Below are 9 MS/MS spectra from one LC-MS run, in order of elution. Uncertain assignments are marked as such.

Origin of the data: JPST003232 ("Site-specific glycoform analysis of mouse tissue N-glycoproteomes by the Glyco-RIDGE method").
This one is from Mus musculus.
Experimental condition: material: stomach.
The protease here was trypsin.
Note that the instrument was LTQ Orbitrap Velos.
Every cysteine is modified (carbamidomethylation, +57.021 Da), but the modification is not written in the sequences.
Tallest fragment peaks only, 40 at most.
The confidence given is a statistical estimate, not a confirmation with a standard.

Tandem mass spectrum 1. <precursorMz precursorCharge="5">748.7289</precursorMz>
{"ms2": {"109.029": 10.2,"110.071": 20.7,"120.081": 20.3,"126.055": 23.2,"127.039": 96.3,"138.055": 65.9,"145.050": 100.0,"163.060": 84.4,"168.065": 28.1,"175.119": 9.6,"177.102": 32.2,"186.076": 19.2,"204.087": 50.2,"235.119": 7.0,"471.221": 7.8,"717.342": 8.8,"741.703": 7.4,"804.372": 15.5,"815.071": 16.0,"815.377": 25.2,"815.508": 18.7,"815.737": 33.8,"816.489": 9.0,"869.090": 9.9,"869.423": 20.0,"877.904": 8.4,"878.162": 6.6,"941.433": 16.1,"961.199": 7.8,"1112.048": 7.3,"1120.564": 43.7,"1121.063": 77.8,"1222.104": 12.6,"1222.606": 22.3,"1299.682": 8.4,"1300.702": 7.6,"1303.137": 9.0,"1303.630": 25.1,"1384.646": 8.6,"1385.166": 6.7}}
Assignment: ARN(HexNAc2Hex8)ISGVVLADHSGSFHNR
Conf.: probable, 90%
Theoretical neutral mass: 3738.6114 Da | From protein: Nicastrin (Ncstn, P57716) | Organism: Mus musculus
Fragment annotation:
110.07,H immonium
120.08,F immonium
138.06,oxonium HexNAc fragment
168.07,oxonium HexNAc-2H2O
175.12,y1
186.08,oxonium HexNAc-H2O
204.09,oxonium HexNAc
471.22,y8^2+
717.34,y6
804.37,y7
815.07,Y2^3+
869.09,Y3^3+
869.42,Y3^3+ isotope
941.43,y8
1120.56,Y1^2+
1121.06,Y1^2+ isotope
1222.10,Y2^2+
1222.61,Y2^2+ isotope
1303.14,Y3^2+
1303.63,Y3^2+ isotope

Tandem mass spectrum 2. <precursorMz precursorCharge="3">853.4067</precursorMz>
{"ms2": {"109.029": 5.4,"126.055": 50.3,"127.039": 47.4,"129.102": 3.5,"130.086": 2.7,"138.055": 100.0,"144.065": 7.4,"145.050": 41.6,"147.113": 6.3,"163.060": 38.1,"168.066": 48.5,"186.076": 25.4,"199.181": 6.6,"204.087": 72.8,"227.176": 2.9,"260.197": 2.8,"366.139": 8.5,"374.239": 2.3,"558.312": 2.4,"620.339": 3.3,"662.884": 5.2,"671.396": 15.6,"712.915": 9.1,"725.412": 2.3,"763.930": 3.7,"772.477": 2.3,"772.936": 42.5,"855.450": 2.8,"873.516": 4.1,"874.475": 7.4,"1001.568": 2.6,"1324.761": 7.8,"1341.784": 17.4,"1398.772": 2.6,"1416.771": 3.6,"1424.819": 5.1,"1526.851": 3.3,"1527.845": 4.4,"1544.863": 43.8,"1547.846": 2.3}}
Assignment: LLN(HexNAc2Hex5)QTLRENLK
Conf.: probable, 90%
Theoretical neutral mass: 2557.2005 Da | From protein: Prenylcysteine oxidase 1 (Pcyox1, Q9CQF9) | Organism: Mus musculus
Fragment annotation:
129.10,y1-H2O
130.09,y1-NH3
138.06,oxonium HexNAc fragment
144.07,oxonium HexNAc fragment
147.11,y1
168.07,oxonium HexNAc-2H2O
186.08,oxonium HexNAc-H2O
199.18,a2
204.09,oxonium HexNAc
227.18,b2
260.20,y2
366.14,oxonium HexHexNAc
374.24,y3
558.31,y9^2+
671.40,Y0^2+
772.94,Y1^2+
873.52,y7
874.48,Y2^2+
1001.57,y8
1341.78,Y0
1544.86,Y1

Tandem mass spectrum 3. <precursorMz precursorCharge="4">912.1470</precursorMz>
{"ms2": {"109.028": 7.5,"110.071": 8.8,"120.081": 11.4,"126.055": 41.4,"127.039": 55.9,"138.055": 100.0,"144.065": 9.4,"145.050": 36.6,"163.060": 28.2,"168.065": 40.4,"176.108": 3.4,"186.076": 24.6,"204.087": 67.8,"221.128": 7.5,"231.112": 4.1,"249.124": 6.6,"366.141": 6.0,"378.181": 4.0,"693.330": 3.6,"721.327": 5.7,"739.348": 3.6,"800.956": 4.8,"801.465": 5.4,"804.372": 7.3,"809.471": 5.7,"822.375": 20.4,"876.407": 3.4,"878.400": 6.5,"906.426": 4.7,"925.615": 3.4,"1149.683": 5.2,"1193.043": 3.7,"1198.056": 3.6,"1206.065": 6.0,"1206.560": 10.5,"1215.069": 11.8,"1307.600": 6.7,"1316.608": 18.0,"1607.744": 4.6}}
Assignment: unknown

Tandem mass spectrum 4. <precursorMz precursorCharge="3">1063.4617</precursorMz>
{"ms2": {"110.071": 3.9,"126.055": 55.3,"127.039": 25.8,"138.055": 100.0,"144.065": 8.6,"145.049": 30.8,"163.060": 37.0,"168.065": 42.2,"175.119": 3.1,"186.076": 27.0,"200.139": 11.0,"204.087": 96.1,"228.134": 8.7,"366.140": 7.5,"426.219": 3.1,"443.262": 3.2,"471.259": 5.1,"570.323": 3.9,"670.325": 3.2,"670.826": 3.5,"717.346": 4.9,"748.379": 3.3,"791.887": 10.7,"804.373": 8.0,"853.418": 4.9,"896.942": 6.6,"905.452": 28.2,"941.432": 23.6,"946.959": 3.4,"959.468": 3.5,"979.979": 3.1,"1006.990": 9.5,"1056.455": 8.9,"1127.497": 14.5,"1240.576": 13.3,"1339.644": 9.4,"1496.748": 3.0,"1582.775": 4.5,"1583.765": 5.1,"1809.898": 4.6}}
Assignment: N(HexNAc2Hex6)ISGVVLADHSGSFHNR
Conf.: probable, 90%
Theoretical neutral mass: 3187.3675 Da | From protein: Nicastrin (Ncstn, P57716) | Organism: Mus musculus
Fragment annotation:
110.07,H immonium
138.06,oxonium HexNAc fragment
144.07,oxonium HexNAc fragment
168.07,oxonium HexNAc-2H2O
175.12,y1
186.08,oxonium HexNAc-H2O
200.14,a2
204.09,oxonium HexNAc
228.13,b2
366.14,oxonium HexHexNAc
426.22,y3
443.26,a5
471.26,b5
570.32,b6
670.33,y12^2+
670.83,y12^2+ isotope
717.35,y6
748.38,y14^2+
791.89,y15^2+
804.37,y7
905.45,Y0^2+
941.43,y8
1006.99,Y1^2+
1056.46,y9
1127.50,y10
1240.58,y11
1339.64,y12
1582.78,y15
1583.77,y15 isotope
1809.90,Y0

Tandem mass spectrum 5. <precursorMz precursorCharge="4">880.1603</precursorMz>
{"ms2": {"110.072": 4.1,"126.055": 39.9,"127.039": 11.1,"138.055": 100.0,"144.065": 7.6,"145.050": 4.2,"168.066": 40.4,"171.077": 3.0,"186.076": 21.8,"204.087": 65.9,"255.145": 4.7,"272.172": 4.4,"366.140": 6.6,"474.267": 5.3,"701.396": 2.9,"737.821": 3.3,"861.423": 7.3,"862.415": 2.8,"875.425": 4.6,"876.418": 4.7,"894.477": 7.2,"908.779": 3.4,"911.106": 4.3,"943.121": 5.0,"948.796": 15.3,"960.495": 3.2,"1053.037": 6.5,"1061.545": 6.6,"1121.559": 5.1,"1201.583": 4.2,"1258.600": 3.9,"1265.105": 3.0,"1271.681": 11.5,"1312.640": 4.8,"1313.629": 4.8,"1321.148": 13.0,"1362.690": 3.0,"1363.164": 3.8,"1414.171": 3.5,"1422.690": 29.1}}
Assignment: ISQNCHNSSSRVPITVCNLTTPR plus an N-glycan near 876 Da; its composition is open
Conf.: probable, 90%
Fragment annotation:
110.07,H immonium
138.06,oxonium HexNAc fragment
144.07,oxonium HexNAc fragment
168.07,oxonium HexNAc-2H2O
186.08,oxonium HexNAc-H2O
204.09,oxonium HexNAc
255.15,y2-NH3
272.17,y2
366.14,oxonium HexHexNAc
474.27,y4
701.40,y6
861.42,y7
894.48,y16^2+
948.80,Y1^3+
960.50,y8
1061.55,y9
1271.68,y11
1321.15,Y0^2+
1422.69,Y1^2+

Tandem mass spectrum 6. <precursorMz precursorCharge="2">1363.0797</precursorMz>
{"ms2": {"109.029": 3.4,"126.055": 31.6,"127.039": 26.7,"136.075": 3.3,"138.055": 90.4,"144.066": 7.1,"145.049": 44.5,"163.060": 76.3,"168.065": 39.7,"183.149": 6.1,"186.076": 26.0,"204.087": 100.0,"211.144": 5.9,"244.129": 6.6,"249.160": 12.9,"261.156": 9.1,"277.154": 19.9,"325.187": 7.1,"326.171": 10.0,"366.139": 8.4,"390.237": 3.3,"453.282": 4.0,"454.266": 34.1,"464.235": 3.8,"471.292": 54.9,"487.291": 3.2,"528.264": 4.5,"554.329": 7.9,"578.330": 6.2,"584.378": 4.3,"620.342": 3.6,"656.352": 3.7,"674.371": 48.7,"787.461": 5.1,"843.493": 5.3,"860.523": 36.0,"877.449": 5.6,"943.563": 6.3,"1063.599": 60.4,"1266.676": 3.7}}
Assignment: IYIPLN(HexNAc2Hex9)K
Conf.: probable, 90%
Theoretical neutral mass: 2724.1509 Da | From protein: Nicastrin (Ncstn, P57716) | Organism: Mus musculus
Fragment annotation:
136.08,Y immonium
138.06,oxonium HexNAc fragment
144.07,oxonium HexNAc fragment
168.07,oxonium HexNAc-2H2O
183.15,IP-CO internal
186.08,oxonium HexNAc-H2O
204.09,oxonium HexNAc
211.14,IP internal
244.13,y2-NH3
249.16,a2
261.16,y2
277.15,b2
325.19,PLN internal
366.14,oxonium HexHexNAc
390.24,b3
453.28,y4-H2O
454.27,y4-NH3
471.29,y4
487.29,b4
584.38,y5
860.52,Y0
1063.60,Y1
1266.68,Y2

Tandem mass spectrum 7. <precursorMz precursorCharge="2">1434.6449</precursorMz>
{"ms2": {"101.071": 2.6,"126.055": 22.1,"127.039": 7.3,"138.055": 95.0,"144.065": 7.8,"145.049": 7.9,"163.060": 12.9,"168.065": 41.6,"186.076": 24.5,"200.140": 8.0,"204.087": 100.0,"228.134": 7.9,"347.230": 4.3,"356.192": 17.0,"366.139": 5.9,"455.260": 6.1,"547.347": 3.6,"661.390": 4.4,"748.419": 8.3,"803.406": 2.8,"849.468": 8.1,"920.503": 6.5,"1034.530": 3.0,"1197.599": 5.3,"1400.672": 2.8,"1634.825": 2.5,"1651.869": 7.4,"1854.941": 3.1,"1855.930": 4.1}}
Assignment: NLQVYN(HexNAc2Hex5)ATSNSLTVK
Conf.: probable, 90%
Theoretical neutral mass: 2867.2806 Da | From protein: Collagen alpha-1(XII) chain (Col12a1, Q60847) | Organism: Mus musculus
Fragment annotation:
101.07,Q immonium
138.06,oxonium HexNAc fragment
144.07,oxonium HexNAc fragment
168.07,oxonium HexNAc-2H2O
186.08,oxonium HexNAc-H2O
200.14,a2
204.09,oxonium HexNAc
228.13,b2
347.23,y3
356.19,b3
366.14,oxonium HexHexNAc
455.26,b4
547.35,y5
661.39,y6
748.42,y7
803.41,b7
849.47,y8
920.50,y9
1197.60,y11
1651.87,Y0
1854.94,Y1
1855.93,Y1 isotope

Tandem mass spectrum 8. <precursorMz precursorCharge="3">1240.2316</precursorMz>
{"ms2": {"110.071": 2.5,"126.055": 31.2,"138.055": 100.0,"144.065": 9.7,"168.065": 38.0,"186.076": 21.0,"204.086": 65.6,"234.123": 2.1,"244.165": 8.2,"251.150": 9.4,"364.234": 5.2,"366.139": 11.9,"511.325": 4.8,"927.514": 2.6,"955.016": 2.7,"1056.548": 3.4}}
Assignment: LHINYNNLTESVGPLPK plus an N-glycan near 1810 Da; its composition is open
Conf.: probable, 90%
Fragment annotation:
110.07,H immonium
138.06,oxonium HexNAc fragment
144.07,oxonium HexNAc fragment
168.07,oxonium HexNAc-2H2O
186.08,oxonium HexNAc-H2O
204.09,oxonium HexNAc
244.17,y2
251.15,b2
364.23,b3
366.14,oxonium HexHexNAc
511.33,y5
927.51,y9
955.02,Y0^2+
1056.55,Y1^2+

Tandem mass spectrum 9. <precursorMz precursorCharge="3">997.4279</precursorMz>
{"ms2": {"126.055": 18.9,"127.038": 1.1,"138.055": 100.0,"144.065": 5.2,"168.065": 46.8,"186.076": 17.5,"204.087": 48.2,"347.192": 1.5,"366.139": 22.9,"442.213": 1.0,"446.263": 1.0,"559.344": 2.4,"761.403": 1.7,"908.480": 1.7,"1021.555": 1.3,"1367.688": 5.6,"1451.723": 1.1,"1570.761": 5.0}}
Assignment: N(HexNAc4Hex5)MTLFSDLVAEK
Conf.: probable, 90%
Theoretical neutral mass: 2989.2619 Da | From protein: Collagen alpha-2(VI) chain (Col6a2, Q02788) | Organism: Mus musculus
Fragment annotation:
138.06,oxonium HexNAc fragment
144.07,oxonium HexNAc fragment
168.07,oxonium HexNAc-2H2O
186.08,oxonium HexNAc-H2O
204.09,oxonium HexNAc
347.19,y3
366.14,oxonium HexHexNAc
442.21,b4-H2O
446.26,y4
559.34,y5
761.40,y7
908.48,y8
1021.56,y9
1367.69,Y0
1570.76,Y1